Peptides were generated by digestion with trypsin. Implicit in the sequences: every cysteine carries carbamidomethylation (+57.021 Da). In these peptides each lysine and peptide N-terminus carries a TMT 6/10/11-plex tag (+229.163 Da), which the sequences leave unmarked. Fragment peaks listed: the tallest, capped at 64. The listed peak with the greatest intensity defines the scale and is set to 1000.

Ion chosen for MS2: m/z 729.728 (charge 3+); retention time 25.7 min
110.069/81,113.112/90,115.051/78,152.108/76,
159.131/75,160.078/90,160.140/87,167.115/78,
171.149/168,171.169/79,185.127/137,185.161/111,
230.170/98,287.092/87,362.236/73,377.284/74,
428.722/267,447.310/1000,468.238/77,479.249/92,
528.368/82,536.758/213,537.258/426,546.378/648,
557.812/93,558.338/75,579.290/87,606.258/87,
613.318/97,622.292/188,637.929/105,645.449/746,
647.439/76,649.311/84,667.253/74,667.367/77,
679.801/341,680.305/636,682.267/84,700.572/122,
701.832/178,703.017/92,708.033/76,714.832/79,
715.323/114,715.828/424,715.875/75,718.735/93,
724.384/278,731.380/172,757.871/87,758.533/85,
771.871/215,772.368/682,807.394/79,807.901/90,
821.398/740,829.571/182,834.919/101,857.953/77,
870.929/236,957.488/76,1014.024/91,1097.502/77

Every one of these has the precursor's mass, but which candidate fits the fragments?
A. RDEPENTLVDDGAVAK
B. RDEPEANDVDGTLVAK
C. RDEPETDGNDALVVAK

Option: C; peptide: RDEPETDGNDALVVAK. Ion matches (b and y): 5 for A, 5 for B and 16 for C.

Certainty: very strong
Peak labels:
185.127: int. AL
230.170: intact tag
428.722: b5++
447.310: y2
479.249: b6++
528.368: y3-H2O
536.758: b7++
546.378: y3
558.338: y9++
613.318: b3-NH3
622.292: b9++
645.449: y4
679.801: b10++
715.323: b11++
758.533: y5
771.871: b12++
821.398: b13++
829.571: y6
870.929: b14++
957.488: b6